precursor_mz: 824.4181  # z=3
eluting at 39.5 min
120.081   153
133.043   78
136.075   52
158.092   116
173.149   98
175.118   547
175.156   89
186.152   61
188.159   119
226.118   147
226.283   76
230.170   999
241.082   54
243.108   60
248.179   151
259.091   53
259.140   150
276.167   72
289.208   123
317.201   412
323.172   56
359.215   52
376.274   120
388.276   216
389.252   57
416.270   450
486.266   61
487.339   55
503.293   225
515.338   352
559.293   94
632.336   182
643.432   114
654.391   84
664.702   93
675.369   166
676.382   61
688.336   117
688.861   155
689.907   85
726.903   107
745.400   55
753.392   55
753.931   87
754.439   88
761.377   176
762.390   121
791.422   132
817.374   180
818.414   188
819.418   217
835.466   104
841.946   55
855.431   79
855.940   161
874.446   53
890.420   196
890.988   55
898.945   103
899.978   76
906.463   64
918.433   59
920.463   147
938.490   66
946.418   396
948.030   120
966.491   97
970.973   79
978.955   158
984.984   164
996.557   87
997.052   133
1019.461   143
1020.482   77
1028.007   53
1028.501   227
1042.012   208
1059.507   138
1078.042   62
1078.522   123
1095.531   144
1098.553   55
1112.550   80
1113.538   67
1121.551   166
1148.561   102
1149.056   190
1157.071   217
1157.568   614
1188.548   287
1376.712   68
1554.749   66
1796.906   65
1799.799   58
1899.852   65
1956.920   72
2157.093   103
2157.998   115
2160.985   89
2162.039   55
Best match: [TMT6plex]-SVVC[Carbamidomethyl]SGFEK[TMT6plex]EEEENLTR, confident
Precursor mass error: -3.7 ppm | Bonds covered: 16 of 16 | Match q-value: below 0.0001 | Neutral mass: 2470.232 Da | Residues the ladder does not order: none
What each peak is: immonium F (120.081) | immonium C(cam) (133.043) | y1-17 (158.092) | y1 (175.118) | cleaved tag (230.170) | internal EE-18 (241.082) | internal EE (259.091) | y2-17 (259.140) | y2 (276.167) | a1 (289.208) | b1 (317.201) | a2 (388.276) | y3 (389.252) | b2 (416.270) | y4-17 (486.266) | a3 (487.339) | y4 (503.293) | b3 (515.338) | y5 (632.336) | b4 (675.369) | y9^2 (688.861) | b9^2 (726.903) | y10^2 (753.392) | y6 (761.377) | b10^2 (791.422) | precursor-18^3 (818.414) | b6 (819.418) | y12^2 (855.431) | b11^2 (855.940) | y7 (890.420) | y13^2 (898.945) | b12^2 (920.463) | a7 (938.490) | b7 (966.491) | y14^2 (978.955) | b13^2 (984.984) | y8 (1019.461) | y15^2 (1028.501) | b14^2 (1042.012) | y16^2 (1078.042) | b8 (1095.531) | b15^2 (1098.553) | b16^2 (1149.056) | y9 (1376.712) | y13 (1796.906) | y14 (1956.920)

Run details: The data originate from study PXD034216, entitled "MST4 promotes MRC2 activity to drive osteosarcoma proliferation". In terms of species, the sample is from Homo sapiens. Enzyme used for proteolysis: trypsin. The mass spectrometer used was Orbitrap Fusion, with HCD as the fragmentation method.